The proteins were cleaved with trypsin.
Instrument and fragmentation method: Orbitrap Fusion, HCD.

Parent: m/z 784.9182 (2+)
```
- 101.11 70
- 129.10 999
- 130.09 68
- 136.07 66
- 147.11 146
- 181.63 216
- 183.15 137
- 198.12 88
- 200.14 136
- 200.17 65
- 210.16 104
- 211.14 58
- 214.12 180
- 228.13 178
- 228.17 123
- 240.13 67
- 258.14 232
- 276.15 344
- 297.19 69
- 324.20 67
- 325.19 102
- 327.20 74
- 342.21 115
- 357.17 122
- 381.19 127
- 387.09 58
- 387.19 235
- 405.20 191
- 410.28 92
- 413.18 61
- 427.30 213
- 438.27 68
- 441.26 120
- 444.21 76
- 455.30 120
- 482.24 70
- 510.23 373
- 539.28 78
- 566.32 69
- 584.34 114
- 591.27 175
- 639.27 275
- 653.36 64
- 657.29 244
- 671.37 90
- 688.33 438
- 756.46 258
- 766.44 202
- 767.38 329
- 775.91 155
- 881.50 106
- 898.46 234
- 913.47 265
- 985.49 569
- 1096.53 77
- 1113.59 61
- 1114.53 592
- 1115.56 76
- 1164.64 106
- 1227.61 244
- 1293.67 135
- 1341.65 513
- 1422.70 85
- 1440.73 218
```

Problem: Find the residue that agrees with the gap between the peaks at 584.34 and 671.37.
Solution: The separation is 87.03, consistent with serine (S) at residue mass 87.03.

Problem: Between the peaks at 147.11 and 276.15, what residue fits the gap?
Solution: Delta = 129.04; match: glutamate (E) (residue mass 129.04).

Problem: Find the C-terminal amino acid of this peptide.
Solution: Lysine, written K.

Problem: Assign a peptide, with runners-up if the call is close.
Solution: KVNLESLPPWEEK (near certain)

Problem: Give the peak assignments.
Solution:
101.11: a1
129.10: y1-H2O
130.09: y1-NH3
147.11: y1
200.14: internal-NL-CO
200.17: a2
210.16: b2-H2O
211.14: b2-NH3
214.12: internal-VN
228.13: internal-NL
228.17: b2
258.14: y2-H2O
276.15: y2
324.20: b3-H2O
325.19: b3-NH3
327.20: internal-VNL
342.21: b3
357.17: internal-NLE
381.19: internal-PPW
387.19: y3-H2O
405.20: y3
413.18: internal-PWE
427.30: a4
438.27: b4-NH3
441.26: b8++
444.21: internal-NLES
455.30: b4
510.23: internal-PPWE
584.34: b5
591.27: y4
639.27: internal-PPWEE
653.36: b6-H2O
671.37: b6
688.33: y5
766.44: b7-H2O
775.91: precursor-H2O++
881.50: b8
898.46: y7
985.49: y8
1096.53: y9-H2O
1114.53: y9
1164.64: b10
1227.61: y10
1293.67: b11
1341.65: y11
1440.73: y12

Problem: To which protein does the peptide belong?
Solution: Nucleic acid-binding protein (MGN6.19, F4JXC2), residues 217 to 229; the same sequence is also encoded elsewhere (other genes: 4).

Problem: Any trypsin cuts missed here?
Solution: 1 skipped, after K1.

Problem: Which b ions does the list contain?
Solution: b2, b3, b4, b5, b6, b8, b10 and b11.